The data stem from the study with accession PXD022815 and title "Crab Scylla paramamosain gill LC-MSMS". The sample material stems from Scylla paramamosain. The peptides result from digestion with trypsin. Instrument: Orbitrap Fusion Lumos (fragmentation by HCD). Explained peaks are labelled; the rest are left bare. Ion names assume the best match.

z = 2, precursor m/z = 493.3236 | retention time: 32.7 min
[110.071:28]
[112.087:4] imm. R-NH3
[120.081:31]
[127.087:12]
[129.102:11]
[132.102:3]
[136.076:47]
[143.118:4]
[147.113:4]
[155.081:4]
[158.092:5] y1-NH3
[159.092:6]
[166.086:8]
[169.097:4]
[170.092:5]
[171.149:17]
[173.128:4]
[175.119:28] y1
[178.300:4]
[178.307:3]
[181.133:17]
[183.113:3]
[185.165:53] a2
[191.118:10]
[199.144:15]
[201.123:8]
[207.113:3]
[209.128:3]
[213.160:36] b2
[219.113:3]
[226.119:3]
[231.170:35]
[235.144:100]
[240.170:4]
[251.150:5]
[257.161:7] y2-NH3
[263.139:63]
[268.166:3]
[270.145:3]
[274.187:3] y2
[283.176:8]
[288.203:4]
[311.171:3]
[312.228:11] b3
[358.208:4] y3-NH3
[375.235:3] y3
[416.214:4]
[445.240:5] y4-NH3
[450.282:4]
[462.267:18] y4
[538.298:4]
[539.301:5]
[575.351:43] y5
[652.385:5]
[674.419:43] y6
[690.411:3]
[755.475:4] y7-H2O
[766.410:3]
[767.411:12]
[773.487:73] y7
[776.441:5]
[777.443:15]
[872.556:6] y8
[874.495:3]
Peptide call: LVVVISTVR
Certainty: secure, 99%
Molecular formula: C45H84N12O12
Explained intensity: 38%
Cleavages seen: 8 of 8
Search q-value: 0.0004
From protein: RNA helicase (O3P69_009134, A0AAW0TAG5)
Measured neutral mass: 984.633 Da
Residues the ladder does not order: none